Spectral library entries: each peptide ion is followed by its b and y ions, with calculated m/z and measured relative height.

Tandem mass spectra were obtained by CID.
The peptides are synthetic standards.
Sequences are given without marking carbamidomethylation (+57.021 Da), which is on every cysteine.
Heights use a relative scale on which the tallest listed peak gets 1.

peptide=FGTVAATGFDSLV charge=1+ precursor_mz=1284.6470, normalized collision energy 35
1167.568:1.000 "b12+"
967.452:0.562 "b10+"
1054.484:0.333 "b11+"
738.367:0.274 "y7+"
809.404:0.250 "y8+"
880.441:0.191 "y9+"
852.425:0.138 "b9+"
979.509:0.097 "y10+"
648.335:0.085 "b7+"
705.357:0.051 "b8+"
547.287:0.042 "b6+"
1080.557:0.032 "y11+"
580.298:0.023 "y5+"
637.319:0.014 "y6+"
1137.579:0.011 "y12+"
476.250:0.007 "b5+"

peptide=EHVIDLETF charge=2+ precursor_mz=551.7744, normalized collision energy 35
836.415:1.000 "b7+"
836.440:1.000 "y7+"
469.235:0.945 "b8++"
937.463:0.877 "b8+"
267.109:0.696 "b2+"
267.134:0.696 "y2+"
707.372:0.406 "b6+"
166.086:0.313 "y1+"
396.177:0.204 "y3+"
479.261:0.174 "b4+"
509.261:0.106 "y4+"
624.288:0.104 "y5+"
594.288:0.091 "b5+"
487.253:0.051 "y8++"
366.177:0.044 "b3+"
737.372:0.036 "y6+"
418.711:0.027 "b7++"
354.190:0.020 "b6++"
240.134:0.010 "b4++"
973.499:0.005 "y8+"
297.648:0.003 "b5++"

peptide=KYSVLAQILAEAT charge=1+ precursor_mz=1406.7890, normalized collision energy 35
1216.694:1.000 "b11+"
1287.731:0.884 "b12+"
1016.614:0.767 "b9+"
1087.651:0.679 "b10+"
903.530:0.638 "b8+"
662.387:0.349 "b6+"
790.446:0.319 "b7+"
745.409:0.088 "y7+"
591.350:0.082 "b5+"
929.530:0.078 "y9+"
816.446:0.029 "y8+"
1115.631:0.016 "y11+"
478.266:0.012 "b4+"
504.266:0.011 "y5+"
617.350:0.008 "y6+"

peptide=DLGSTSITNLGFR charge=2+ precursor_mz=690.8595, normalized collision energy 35
707.383:1.000 "y6+"
907.500:0.533 "y8+"
379.209:0.361 "y3+"
820.468:0.351 "y7+"
1008.547:0.344 "y9+"
606.336:0.323 "y5+"
674.336:0.219 "b7+"
576.804:0.208 "y11++"
492.293:0.179 "y4+"
1002.510:0.163 "b10+"
1152.601:0.162 "y11+"
322.187:0.142 "y2+"
1059.532:0.113 "b11+"
775.383:0.103 "b8+"
373.172:0.093 "b4+"
561.251:0.088 "b6+"
286.140:0.081 "b3+"
1095.579:0.077 "y10+"
229.118:0.073 "b2+"
889.426:0.064 "b9+"
474.219:0.058 "b5+"
633.346:0.032 "y12++"
1206.600:0.032 "b12+"
504.777:0.020 "y9++"
548.293:0.014 "y10++"
454.253:0.004 "y8++"
354.195:0.004 "y6++"